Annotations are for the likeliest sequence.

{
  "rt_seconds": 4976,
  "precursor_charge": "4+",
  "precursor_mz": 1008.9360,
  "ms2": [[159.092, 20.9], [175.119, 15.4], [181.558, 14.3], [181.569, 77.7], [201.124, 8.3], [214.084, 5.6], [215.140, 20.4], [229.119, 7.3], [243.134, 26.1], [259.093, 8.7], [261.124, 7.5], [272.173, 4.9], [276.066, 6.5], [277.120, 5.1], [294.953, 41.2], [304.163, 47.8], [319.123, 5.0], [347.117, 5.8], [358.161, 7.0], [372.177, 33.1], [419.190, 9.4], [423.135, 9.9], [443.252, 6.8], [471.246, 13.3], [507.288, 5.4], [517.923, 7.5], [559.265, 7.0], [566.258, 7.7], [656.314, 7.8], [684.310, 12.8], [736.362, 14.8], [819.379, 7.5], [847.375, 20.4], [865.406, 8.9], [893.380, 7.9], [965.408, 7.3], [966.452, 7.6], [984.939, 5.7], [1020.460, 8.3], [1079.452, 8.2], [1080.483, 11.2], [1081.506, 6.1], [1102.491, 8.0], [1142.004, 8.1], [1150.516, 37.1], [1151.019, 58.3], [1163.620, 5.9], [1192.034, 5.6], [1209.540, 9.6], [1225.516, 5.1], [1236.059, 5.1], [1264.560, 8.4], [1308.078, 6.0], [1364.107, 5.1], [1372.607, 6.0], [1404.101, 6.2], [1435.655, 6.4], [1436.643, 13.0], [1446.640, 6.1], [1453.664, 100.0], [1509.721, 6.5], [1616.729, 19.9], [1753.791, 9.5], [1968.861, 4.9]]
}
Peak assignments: 175.119 -> y1, 304.163 -> y2, 419.190 -> y3, 566.258 -> y4, 736.362 -> y5, 865.406 -> y6, 966.452 -> y7, 1209.540 -> y9, 1453.664 -> y11, 1616.729 -> y12, 1753.791 -> y13, 1968.861 -> y15, 984.939 -> y15^2+, 1020.460 -> y16^2+, 1150.516 -> y18^2+, 1404.101 -> y23^2+, 243.134 -> b2, 372.177 -> b3, 471.246 -> b4, 893.380 -> b7, 1079.452 -> b8, 1435.655 -> y11-H2O, 1436.643 -> y11-NH3, 1142.004 -> y18-NH3^2+, 215.140 -> a2, 443.252 -> a4, 201.124 -> internal EV-CO, 229.119 -> internal EV, 259.093 -> internal EE, 261.124 -> internal PY, 276.066 -> internal DC(cam), 277.120 -> internal FE, 319.123 -> internal C(cam)W-CO, 347.117 -> internal C(cam)W, 358.161 -> internal EEV, 423.135 -> internal FDC(cam), 684.310 -> internal PYASQH, 159.092 -> immonium W, 1151.019 -> y18^2+ isotope
Call: IEEVFDC(cam)WFESGSM(ox)PYASQHYPFENTEK(ac)FDER
Probability: 0.99
PTMs: carbamidomethylation on C7, oxidation on M14 and acetylation on K28 | Chemical formula: C181H246N42O60S2 | Theoretical neutral mass: 4031.6931 Da | Intensity explained: 68% | Protein match: Isoleucine--tRNA ligase, cytoplasmic (ILS1, P09436) | Protein positions: 522-553

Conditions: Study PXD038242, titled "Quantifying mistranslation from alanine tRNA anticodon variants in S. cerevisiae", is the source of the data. The analysed material came from Saccharomyces cerevisiae. Sample conditions: material: cells; medium: medium lacking leucine and uracil. Digestion: trypsin. Fragmentation was carried out by HCD, with Orbitrap Eclipse as the instrument.